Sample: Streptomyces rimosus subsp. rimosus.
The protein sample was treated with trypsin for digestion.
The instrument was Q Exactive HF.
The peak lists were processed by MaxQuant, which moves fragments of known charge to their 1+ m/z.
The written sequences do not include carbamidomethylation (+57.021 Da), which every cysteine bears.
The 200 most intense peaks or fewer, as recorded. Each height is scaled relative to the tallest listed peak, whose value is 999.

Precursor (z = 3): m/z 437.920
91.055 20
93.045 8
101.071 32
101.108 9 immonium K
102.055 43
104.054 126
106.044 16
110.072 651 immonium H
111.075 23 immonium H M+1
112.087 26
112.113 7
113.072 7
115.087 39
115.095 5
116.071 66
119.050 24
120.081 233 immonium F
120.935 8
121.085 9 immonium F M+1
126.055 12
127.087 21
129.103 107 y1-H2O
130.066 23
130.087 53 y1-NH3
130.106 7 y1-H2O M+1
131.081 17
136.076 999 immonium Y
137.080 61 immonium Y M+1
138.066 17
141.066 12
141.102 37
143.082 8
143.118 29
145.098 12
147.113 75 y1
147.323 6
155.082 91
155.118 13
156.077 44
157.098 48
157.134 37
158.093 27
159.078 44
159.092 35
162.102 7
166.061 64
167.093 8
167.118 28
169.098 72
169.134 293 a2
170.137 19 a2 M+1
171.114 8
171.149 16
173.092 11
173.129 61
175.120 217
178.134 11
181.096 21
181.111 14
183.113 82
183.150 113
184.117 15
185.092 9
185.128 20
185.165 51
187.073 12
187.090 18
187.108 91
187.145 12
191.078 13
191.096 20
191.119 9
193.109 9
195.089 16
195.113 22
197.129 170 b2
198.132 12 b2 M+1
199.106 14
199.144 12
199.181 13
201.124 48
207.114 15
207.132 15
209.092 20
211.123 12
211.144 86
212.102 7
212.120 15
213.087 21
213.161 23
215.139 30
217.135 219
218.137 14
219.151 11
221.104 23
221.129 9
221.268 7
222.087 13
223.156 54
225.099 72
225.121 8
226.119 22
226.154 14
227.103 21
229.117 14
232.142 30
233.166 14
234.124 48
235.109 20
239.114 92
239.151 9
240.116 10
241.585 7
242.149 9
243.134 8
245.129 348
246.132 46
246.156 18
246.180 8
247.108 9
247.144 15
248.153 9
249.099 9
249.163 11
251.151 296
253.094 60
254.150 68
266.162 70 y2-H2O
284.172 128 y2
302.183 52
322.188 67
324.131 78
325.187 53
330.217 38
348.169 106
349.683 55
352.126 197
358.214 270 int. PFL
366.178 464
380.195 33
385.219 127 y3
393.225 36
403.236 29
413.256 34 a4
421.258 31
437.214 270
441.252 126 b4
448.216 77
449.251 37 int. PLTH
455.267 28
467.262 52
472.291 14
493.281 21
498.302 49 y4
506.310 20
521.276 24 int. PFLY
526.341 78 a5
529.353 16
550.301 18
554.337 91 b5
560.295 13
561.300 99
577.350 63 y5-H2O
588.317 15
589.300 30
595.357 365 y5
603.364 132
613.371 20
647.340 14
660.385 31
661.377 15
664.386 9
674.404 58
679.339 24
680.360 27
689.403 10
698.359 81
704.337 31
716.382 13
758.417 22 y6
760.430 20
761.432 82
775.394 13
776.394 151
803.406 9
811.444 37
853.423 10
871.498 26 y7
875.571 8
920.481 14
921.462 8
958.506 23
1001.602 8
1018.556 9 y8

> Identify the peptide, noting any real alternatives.
PVPFLYPLTHK
P(correct): 0.99
Alternative assignments: none found

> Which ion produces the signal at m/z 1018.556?
m/z 1018.556 corresponds to y8, i.e. the last 8 residues (FLYPLTHK), charge 1+.

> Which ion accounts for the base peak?
m/z 136.076 is due to immonium Y, that is, the immonium ion of tyrosine.